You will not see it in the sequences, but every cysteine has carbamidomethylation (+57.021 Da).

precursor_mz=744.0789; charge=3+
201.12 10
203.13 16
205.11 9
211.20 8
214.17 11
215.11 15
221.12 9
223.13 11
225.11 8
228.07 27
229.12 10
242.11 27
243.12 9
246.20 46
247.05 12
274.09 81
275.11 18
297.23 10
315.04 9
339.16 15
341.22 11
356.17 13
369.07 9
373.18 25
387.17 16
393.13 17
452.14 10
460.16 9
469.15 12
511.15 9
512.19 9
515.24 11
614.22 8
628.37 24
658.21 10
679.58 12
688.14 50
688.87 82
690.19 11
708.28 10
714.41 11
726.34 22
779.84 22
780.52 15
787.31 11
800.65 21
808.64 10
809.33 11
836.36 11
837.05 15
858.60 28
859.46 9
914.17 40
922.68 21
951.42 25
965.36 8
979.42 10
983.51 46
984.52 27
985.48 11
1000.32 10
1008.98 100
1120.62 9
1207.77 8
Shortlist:
  SWIQVQIPASHPVLTLSPEK: confident
PTMs: none; Monoisotopic mass: 2229.2158 Da; Mass error: -0.4 ppm; Share of listed intensity explained: 39%; Bond coverage: 11 of 19; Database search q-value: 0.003; Organism: Homo sapiens
Interpreted peaks: {"y13^2": 688.87, "b2": 274.09, "y9": 983.51, "a2": 246.20, "y16^2": 858.60, "y9 M+1": 984.52, "y3": 373.18, "y17^2": 922.68, "b3": 387.17, "y3-NH3": 356.17, "b4": 515.24, "y15^2": 809.33, "y7": 787.31, "y18^2": 979.42, "b3-H2O": 369.07, "y10": 1120.62, "y4": 460.16, "b5": 614.22, "y11": 1207.77}

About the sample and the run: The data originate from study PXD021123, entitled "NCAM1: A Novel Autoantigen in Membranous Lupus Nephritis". The sample was prepared from Homo sapiens. Digestion of the proteins employed trypsin. Measured on Orbitrap Fusion Lumos (HCD). The fragment scans are low resolution (about ±0.5 m/z).